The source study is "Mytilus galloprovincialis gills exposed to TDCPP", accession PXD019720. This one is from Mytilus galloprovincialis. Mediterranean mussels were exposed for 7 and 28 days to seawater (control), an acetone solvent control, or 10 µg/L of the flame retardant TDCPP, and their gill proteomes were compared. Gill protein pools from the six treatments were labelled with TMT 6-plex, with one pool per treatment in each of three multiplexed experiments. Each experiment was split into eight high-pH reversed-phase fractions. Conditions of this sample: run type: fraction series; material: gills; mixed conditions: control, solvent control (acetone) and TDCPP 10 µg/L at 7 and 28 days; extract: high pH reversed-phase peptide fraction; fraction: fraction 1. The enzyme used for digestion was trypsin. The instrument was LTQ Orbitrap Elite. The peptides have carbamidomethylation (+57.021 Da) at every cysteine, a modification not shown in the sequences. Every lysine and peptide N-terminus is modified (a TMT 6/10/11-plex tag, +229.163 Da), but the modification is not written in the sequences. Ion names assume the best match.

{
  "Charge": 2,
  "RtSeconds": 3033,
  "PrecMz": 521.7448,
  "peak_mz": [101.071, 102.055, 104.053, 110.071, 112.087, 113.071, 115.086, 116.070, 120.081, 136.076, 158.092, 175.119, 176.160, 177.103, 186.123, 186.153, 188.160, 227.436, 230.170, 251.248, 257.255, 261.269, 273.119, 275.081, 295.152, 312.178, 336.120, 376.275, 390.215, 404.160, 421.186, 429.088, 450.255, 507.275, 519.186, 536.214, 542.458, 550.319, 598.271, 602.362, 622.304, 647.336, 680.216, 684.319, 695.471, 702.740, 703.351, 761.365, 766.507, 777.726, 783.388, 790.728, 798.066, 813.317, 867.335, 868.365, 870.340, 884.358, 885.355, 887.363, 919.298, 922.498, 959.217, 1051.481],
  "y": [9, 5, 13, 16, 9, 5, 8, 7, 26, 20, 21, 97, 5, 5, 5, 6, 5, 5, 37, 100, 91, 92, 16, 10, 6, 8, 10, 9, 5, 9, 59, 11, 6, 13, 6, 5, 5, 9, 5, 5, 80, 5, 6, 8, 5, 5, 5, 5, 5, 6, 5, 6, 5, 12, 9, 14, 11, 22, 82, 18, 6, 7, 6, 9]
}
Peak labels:
| m/z | ion |
|---|---|
| 175.12 | y1 |
| 421.19 | y3 |
| 536.21 | y4 |
| 450.26 | b2 |
| 507.28 | b3 |
| 622.30 | b4 |
| 868.37 | b6 |
| 158.09 | y1-NH3 |
| 273.12 | y2-NH3 |
| 404.16 | y3-NH3 |
| 519.19 | y4-NH3 |
| 336.12 | internal YGD |
| 104.05 | immonium M |
| 112.09 | immonium R-NH3 |
| 136.08 | immonium Y |
| 230.17 | intact tag |
Leading candidate: GYGDMDR
Chance of being right: 0.75